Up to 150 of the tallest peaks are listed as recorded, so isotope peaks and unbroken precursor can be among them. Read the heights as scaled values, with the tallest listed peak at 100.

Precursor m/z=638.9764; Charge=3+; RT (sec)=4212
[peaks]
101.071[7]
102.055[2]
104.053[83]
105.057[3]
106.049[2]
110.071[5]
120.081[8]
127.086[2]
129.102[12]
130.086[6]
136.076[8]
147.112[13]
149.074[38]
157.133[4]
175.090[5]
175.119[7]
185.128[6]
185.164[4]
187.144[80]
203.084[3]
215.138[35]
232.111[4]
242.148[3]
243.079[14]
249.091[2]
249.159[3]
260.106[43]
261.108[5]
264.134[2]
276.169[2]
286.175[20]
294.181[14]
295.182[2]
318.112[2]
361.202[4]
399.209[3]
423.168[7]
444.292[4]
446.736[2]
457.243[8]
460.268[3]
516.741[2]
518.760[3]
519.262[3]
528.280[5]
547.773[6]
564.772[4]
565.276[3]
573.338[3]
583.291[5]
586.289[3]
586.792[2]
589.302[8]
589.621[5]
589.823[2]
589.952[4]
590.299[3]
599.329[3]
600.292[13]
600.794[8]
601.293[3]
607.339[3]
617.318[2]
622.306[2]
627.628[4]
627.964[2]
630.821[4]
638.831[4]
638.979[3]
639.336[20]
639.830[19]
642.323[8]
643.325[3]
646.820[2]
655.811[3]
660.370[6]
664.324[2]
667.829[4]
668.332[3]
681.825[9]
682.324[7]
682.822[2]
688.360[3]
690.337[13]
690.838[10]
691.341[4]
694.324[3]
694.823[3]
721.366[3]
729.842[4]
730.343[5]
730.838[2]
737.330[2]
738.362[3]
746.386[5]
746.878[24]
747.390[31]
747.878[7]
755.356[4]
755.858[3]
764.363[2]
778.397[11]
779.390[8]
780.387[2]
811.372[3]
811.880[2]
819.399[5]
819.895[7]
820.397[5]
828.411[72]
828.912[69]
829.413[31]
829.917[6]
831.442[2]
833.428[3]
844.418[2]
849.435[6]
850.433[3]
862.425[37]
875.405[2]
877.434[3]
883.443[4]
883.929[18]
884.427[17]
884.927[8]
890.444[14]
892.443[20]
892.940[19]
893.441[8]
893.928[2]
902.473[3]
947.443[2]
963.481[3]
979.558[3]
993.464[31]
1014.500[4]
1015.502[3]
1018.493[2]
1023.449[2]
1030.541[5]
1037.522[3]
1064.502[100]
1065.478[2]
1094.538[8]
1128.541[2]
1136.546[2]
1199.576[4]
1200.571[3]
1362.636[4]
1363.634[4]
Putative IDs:
* MQYLSDRELHNAYFK | 0.99
Modifications: none | Calculated monoisotopic mass: 1913.9094 Da | Matched intensity: 48% | Observed mass: 1913.907 Da | Residues whose order the peaks leave open: R7-E8
Fragment ions: 101.071 (imm Q); 102.055 (imm E); 104.053 (imm M); 105.057 (imm M M+1); 110.071 (imm H); 120.081 (imm F); 129.102 (y1-H2O); 130.086 (y1-NH3); 136.076 (imm Y); 147.112 (y1); 232.111 (a2); 243.079 (b2-NH3); 260.106 (b2); 261.108 (b2 M+1); 276.169 (y2-H2O); 294.181 (y2); 295.182 (y2 M+1); 423.168 (b3); 446.736 (y7 2+); 457.243 (y3); 528.280 (y4); 589.302 (y9 2+); 638.979 (precursor 3+); 642.323 (y5); 643.325 (y5 M+1); 646.820 (y10 2+); 681.825 (y11-NH3 2+); 682.324 (y11-NH3 2+ M+1); 682.822 (y11-NH3 2+ M+2); 690.337 (y11 2+); 690.838 (y11 2+ M+1); 691.341 (y11 2+ M+2); 694.324 (b11 2+); 694.823 (b11 2+ M+1); 729.842 (b12 2+); 730.343 (b12 2+ M+1); 730.838 (b12 2+ M+2); 738.362 (y12-NH3 2+); 746.878 (y12 2+); 811.372 (b13 2+); 811.880 (b13 2+ M+1); 819.399 (y13-H2O 2+); 819.895 (y13-NH3 2+); 820.397 (y13-NH3 2+ M+1); 828.411 (y13 2+); 828.912 (y13 2+ M+1); 829.413 (y13 2+ M+2); 829.917 (y13 2+ M+3); 883.929 (y14-NH3 2+); 884.427 (y14-NH3 2+ M+1); 884.927 (y14-NH3 2+ M+2); 892.443 (y14 2+); 892.940 (y14 2+ M+1); 893.441 (y14 2+ M+2); 1023.449 (b8); 1136.546 (b9); 1362.636 (y11-NH3); 1363.634 (y11-NH3 M+1)

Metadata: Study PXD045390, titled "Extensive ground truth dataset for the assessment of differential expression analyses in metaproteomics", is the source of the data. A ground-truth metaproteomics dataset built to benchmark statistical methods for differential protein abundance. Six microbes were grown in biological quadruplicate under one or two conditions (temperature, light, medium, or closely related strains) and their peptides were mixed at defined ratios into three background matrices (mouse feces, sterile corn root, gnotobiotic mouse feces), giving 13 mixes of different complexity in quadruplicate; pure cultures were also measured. FASP (pure cultures, matrix 1) or S-Trap (matrices 2, 3) lysis and tryptic digestion, C18 desalting; peptides mixed at defined ratios; 1 µg on 75 cm C18 nanoLC, 140 min gradient, Orbitrap Exploris 480 DDA top15. Cleaved with trypsin. Acquired on Orbitrap Exploris 480 with HCD.